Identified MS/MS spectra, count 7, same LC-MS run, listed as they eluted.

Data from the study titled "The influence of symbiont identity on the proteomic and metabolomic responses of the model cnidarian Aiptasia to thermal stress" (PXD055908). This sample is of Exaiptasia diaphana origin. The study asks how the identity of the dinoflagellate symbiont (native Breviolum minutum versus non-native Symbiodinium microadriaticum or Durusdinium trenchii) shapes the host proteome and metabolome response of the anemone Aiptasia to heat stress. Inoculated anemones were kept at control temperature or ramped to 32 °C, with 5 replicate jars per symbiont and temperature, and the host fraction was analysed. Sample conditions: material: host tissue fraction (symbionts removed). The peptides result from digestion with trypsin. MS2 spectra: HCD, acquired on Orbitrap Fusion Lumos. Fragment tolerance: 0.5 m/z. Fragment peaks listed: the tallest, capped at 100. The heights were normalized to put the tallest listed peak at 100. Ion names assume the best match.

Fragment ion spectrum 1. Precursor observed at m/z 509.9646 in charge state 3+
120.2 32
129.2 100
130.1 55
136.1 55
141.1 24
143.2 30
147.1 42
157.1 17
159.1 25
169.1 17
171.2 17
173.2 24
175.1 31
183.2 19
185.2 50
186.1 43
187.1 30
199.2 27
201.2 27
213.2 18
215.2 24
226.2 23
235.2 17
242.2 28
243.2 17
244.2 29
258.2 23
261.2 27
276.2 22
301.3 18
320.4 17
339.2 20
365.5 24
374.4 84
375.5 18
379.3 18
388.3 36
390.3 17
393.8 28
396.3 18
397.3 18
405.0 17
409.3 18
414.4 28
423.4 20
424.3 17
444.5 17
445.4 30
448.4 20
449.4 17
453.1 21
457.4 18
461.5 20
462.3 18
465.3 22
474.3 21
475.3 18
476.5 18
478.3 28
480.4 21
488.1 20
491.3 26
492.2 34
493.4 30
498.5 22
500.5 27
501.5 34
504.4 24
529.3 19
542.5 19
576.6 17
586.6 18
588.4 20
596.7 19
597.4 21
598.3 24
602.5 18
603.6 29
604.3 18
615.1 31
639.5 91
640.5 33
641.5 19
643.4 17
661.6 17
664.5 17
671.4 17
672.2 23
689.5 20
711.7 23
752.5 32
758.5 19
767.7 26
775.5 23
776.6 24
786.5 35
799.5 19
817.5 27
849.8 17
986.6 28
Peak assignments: y1-H2O+ (129.2) | y1+ (147.1) | b2-NH3+ (169.1) | y2-H2O+ (226.2) | y2+ (244.2) | y3+ (301.3) | b7++ (388.3) | y4-H2O+ (396.3) | y4-NH3+ (397.3) | y4+ (414.4) | y11++ (615.1) | y6+ (639.5) | y6+ isotope (640.5) | y12++ (671.4) | y7+ (752.5) | b7+ (775.5) | y9+ (986.6)
Likeliest peptide: ANLKNPHLPQLGPK at M+1 (confident)
Modified residues: none; Explained intensity: 22%; Backbone bonds with an ion: 9 of 13; Source protein: Calponin-homology (CH) domain-containing protein (A0A913WXR1); Taxon: Exaiptasia diaphana; Order taken from the database: A1-N2, K4-N5, P6-H7, P9-Q10

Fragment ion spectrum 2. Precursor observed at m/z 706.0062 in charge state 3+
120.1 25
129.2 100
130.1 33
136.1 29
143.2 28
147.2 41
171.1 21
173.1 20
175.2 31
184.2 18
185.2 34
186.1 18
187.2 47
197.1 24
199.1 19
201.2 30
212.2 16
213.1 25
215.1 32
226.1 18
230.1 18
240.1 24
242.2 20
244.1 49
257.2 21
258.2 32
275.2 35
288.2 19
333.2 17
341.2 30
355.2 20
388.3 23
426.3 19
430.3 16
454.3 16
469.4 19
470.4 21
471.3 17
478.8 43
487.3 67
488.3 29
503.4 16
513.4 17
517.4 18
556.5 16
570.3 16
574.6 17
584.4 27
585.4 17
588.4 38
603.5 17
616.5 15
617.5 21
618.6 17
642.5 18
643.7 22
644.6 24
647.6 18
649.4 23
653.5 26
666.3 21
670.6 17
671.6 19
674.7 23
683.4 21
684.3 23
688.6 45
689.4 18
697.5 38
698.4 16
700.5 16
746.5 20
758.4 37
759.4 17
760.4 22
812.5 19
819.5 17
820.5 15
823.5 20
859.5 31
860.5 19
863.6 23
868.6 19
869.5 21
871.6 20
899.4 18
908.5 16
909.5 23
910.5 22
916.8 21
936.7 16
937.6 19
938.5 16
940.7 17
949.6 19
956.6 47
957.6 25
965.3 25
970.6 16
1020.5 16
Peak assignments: y1-H2O+ (129.2) | y1+ (147.2) | a2+ (185.2) | b2+ (213.1) | y2-H2O+ (257.2) | y2-NH3+ (258.2) | y2+ (275.2) | b3+ (341.2) | y9++ (478.8) | y4+ (487.3) | y4+ isotope (488.3) | y5-H2O+ or y12-H2O++ (570.3) | b5+ (584.4) | y5+ (588.4) | y7+ (758.4) | y7+ isotope (759.4) | y8+ (859.5) | y8+ isotope (860.5) | b17++ (863.6) | y9+ (956.6) | y9+ isotope (957.6)
Likeliest peptide: IVQQDVC[Carbamidomethyl]DGGSPTGITPDQK at M+1 (confident)
Modified residues: carbamidomethylation on C7; Explained intensity: 30%; Backbone bonds with an ion: 11 of 19; Source protein: Uncharacterized protein (A0A913Y531); Taxon: Exaiptasia diaphana; Order taken from the database: I1-V2, Q4-D5, V6-S11, G14-I15

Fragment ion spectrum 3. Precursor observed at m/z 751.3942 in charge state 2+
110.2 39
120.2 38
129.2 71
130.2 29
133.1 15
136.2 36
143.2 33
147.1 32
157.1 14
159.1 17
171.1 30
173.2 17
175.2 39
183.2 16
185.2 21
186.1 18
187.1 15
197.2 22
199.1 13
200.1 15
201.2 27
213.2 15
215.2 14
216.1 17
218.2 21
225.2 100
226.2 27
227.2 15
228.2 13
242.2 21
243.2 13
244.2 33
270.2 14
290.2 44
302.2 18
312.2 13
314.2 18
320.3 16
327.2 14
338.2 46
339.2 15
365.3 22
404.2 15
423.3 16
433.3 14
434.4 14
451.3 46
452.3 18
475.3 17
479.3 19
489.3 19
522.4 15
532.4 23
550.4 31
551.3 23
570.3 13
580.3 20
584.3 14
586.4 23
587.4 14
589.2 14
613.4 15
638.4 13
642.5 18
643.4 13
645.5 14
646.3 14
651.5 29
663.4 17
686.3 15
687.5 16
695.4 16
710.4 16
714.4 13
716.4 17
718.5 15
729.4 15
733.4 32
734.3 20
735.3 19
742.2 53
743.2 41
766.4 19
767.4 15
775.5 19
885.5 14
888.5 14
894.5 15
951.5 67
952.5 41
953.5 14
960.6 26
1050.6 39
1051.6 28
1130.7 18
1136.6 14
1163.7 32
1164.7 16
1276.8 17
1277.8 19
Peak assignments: immonium F (120.2) | y1-H2O+ (129.2) | y1+ (147.1) | a2+ (197.2) | y2-NH3+ (201.2) | y2+ (218.2) | b2+ (225.2) | b3-H2O+ (320.3) | b3+ (338.2) | y3+ (365.3) | a4+ (423.3) | b4-H2O+ (433.3) | b4+ (451.3) | b4+ isotope (452.3) | y4+ (479.3) | a5+ (522.4) | b5-H2O+ (532.4) | b5+ (550.4) | y5+ (580.3) | y6+ (651.5) | p-H2O++ (742.2) | y7+ (766.4) | y8+ (894.5) | y9+ (951.5) | y9+ isotope (952.5) | y10+ (1050.6) | y10+ isotope (1051.6) | b11+ (1136.6) | y11+ (1163.7) | y11+ isotope (1164.7) | y12+ (1276.8)
Likeliest peptide: HSLLVGQDATNFAK at M+1 (confident)
Modified residues: none; Explained intensity: 42%; Backbone bonds with an ion: 12 of 13; Source protein: N(4)-(beta-N-acetylglucosaminyl)-L-asparaginase (A0A913XZI5); Taxon: Exaiptasia diaphana; Order taken from the database: H1-S2

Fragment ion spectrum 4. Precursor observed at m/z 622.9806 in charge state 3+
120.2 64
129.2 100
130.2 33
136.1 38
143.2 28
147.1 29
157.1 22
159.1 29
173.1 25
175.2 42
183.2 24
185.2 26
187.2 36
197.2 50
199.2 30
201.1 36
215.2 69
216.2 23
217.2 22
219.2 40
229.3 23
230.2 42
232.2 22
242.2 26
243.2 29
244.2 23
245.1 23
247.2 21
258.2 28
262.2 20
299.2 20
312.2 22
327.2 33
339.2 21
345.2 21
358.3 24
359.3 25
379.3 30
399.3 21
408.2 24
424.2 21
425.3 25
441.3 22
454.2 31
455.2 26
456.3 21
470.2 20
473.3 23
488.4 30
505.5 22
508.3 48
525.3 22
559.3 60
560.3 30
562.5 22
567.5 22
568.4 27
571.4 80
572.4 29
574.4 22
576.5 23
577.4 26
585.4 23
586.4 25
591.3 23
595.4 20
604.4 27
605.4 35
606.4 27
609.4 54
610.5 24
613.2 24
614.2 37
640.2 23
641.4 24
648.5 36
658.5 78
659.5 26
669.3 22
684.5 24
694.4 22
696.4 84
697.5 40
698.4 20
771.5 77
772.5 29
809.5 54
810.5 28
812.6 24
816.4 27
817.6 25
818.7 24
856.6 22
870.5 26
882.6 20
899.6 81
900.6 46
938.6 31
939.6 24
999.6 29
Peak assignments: y1-H2O+ (157.1) | y1+ (175.2) | a2+ (215.2) | b2+ (243.2) | y2-NH3+ (245.1) | y2+ (262.2) | b3-H2O+ (339.2) | y3+ (399.3) | b4-H2O+ (454.2) | b5+ (571.4) | b5+ isotope (572.4) | y5+ (609.4) | y5+ isotope (610.5) | y11++ (648.5) | y6+ (696.4) | y6+ isotope (697.5) | y7+ (809.5) | y7+ isotope (810.5) | y14++ (812.6) | y8+ (938.6)
Likeliest peptide: ELNDVEDLEISPIHSR at M+1 (confident)
Modified residues: none; Explained intensity: 24%; Backbone bonds with an ion: 9 of 15; Order taken from the database: E1-L2, N3-V5, E6-L8, P12-I13

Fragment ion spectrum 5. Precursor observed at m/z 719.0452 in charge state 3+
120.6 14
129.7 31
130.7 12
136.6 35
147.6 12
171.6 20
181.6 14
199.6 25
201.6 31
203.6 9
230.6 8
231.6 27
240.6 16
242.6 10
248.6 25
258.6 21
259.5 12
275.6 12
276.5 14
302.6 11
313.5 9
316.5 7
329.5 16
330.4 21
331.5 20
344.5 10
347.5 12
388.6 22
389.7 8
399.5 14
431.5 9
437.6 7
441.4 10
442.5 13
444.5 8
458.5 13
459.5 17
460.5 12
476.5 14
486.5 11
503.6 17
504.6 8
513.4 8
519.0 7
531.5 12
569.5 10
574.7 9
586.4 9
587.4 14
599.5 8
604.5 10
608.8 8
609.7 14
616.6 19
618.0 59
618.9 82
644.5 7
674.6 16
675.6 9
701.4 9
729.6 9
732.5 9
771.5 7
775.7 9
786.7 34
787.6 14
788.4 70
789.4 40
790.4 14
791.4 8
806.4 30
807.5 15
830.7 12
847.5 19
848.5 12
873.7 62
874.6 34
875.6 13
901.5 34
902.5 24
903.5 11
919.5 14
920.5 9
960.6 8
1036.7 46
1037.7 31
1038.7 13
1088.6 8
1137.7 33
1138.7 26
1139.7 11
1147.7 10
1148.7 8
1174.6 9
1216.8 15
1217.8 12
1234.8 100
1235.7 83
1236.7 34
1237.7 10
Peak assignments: y8++ (437.6) | y9++ (519.0) | y10++ (569.5) | b5-H2O+ (586.4) | y5-NH3+ (599.5) | b5+ (604.5) | y11-H2O++ (608.8) | y5+ (616.6) | y11++ (618.0) | y12++ (674.6) | y6+ (729.6) | y14++ (775.7) | y7+ (786.7) | y7+ isotope (787.6) | b7-H2O+ (788.4) | b7-H2O+ isotope (789.4) | b7+ (806.4) | b7+ isotope (807.5) | y8+ (873.7) | y8+ isotope (874.6) | b8-H2O+ (901.5) | b8+ (919.5) | b8+ isotope (920.5) | y9+ (1036.7) | y9+ isotope (1037.7) | y10+ (1137.7) | y10+ isotope (1138.7) | y11+ (1234.8) | y11+ isotope (1235.7)
Likeliest peptide: QFAEQSDIPTYSGLLDLKK at M+2 (confident)
Modified residues: none; Explained intensity: 44%; Backbone bonds with an ion: 9 of 18; Source protein: Glycosyl hydrolase family 13 catalytic domain-containing protein (A0A913XXK1); Taxon: Exaiptasia diaphana; Order taken from the database: Q1-Q5, S6-D7, L15-K19

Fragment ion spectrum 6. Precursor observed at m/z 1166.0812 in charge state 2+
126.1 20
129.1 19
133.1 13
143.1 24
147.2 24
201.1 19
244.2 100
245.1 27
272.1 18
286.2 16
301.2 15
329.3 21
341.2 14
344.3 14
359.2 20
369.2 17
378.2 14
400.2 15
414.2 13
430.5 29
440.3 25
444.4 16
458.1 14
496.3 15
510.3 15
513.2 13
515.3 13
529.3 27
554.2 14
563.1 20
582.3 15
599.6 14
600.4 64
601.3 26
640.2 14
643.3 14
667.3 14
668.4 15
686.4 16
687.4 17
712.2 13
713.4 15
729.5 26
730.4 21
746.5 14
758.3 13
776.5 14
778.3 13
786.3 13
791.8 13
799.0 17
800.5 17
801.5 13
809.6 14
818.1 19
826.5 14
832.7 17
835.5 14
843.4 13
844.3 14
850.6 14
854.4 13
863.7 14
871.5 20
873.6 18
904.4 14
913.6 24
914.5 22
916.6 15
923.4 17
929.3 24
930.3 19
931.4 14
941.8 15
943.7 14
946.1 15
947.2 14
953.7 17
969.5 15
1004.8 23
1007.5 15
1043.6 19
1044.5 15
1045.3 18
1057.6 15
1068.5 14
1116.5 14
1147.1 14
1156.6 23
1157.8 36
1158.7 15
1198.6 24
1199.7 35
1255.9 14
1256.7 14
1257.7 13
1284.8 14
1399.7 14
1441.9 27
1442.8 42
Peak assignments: y1-H2O+ (129.1) | a2+ (143.1) | y1+ (147.2) | y2+ (244.2) | a4+ (301.2) | b4+ (329.3) | y3+ (359.2) | b5-H2O+ (440.3) | b5+ (458.1) | y5+ (529.3) | y6+ (600.4) | y6+ isotope (601.3) | y7+ (729.5) | b8-H2O+ (758.3) | b8+ (776.5) | b9-H2O+ (871.5) | y10+ (1043.6) | y10+ isotope (1044.5) | b11-H2O+ (1057.6) | y12+ (1255.9) | y14+ (1441.9)
Likeliest peptide: GIGTEC[Carbamidomethyl]ASIGEVINSLEAGIDPK at M+1 (probable)
Modified residues: carbamidomethylation on C6; Explained intensity: 29%; Backbone bonds with an ion: 12 of 22; Source protein: Orn/DAP/Arg decarboxylase 2 N-terminal domain-containing protein (A0A913XHZ9); Taxon: Exaiptasia diaphana; Order taken from the database: G1-T4, C6-S8, G10-E11, V12-I13, N14-L16, G19-I20

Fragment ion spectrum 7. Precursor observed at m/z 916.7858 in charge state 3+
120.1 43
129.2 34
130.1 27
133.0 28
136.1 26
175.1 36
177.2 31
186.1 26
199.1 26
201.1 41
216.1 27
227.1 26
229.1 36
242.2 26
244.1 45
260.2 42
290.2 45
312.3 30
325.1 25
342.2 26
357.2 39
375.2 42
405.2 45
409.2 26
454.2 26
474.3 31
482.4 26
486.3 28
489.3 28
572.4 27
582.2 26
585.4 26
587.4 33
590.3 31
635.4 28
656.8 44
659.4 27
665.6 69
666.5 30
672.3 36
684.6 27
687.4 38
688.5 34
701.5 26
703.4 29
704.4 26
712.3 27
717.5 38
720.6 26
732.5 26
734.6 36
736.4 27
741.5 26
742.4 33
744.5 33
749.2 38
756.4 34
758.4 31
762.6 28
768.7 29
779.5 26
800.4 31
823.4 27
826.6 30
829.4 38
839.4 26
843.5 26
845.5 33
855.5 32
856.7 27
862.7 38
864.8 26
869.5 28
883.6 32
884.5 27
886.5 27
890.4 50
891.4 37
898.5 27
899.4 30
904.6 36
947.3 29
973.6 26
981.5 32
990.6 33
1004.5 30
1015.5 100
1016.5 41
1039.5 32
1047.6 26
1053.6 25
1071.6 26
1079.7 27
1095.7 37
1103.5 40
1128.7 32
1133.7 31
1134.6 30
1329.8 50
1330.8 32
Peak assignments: immonium F (120.1) | y1-H2O+ (129.2) | b2-NH3+ (199.1) | b2+ (216.1) | y2-H2O+ (242.2) | y2+ (260.2) | y3+ (375.2) | y4+ (474.3) | b5+ (489.3) | y5+ (587.4) | b6+ (590.3) | y11++ (665.6) | b7+ (687.4) | y6+ (734.6) | b14++ (758.4) | b8+ (800.4) | y8-NH3+ (973.6) | y8+ (990.6) | y18++ (1079.7) | y11+ (1329.8) | y11+ isotope (1330.8)
Likeliest peptide: TNTGDTPLTLC[Carbamidomethyl]EDPELQQFLVDLK at M+1 (confident)
Modified residues: carbamidomethylation on C11; Explained intensity: 23%; Backbone bonds with an ion: 13 of 23; Source protein: Protein phosphatase 1 regulatory subunit 16A-like (A0A913WRA7); Taxon: Exaiptasia diaphana; Order taken from the database: T1-N2, T3-D5, T9-D13, E15-L16, L23-K24